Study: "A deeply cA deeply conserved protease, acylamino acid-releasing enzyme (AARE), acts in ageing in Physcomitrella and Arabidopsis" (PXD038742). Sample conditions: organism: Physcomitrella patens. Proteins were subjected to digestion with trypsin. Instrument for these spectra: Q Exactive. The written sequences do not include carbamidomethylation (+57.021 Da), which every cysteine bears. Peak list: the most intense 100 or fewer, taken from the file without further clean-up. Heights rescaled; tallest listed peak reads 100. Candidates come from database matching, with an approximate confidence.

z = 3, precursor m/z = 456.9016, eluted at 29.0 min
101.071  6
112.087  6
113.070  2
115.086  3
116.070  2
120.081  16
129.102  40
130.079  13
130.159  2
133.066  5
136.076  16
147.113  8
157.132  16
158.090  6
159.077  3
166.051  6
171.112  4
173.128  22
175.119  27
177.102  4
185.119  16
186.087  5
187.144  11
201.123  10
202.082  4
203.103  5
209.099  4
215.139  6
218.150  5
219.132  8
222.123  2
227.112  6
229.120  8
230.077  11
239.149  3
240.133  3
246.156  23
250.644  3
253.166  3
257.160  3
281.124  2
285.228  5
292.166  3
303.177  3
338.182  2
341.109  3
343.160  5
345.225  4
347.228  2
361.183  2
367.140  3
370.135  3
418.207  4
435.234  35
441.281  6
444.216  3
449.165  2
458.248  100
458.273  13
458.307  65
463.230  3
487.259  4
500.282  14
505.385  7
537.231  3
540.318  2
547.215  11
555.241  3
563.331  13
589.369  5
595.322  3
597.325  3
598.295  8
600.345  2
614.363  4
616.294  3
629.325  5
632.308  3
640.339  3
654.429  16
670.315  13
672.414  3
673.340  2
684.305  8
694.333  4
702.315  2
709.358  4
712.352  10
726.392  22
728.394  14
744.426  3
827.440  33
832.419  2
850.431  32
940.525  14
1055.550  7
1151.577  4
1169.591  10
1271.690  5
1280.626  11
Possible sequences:
  AQNDLTYKPYR 99%
Mass error: -0.3 ppm | Share of listed intensity explained: 24% | Bond coverage: 9 of 10 | From protein: Tyrosine-protein phosphatase domain-containing protein (LOC112293800, A0A2K1J7E2) | Residues: 340-350 | Residues the ladder does not order: A1-Q2
Fragment annotation: 101.071 immonium Q, 112.087 immonium R-NH3, 136.076 immonium Y, 158.090 y1-NH3, 175.119 y1, 338.182 y2, 343.160 int. NDL, 418.207 y3-NH3, 435.234 y3, 563.331 y4, 726.392 y5, 827.440 y6, 940.525 y7, 1055.550 y8, 1151.577 y9-H2O, 1169.591 y9, 1280.626 y10-NH3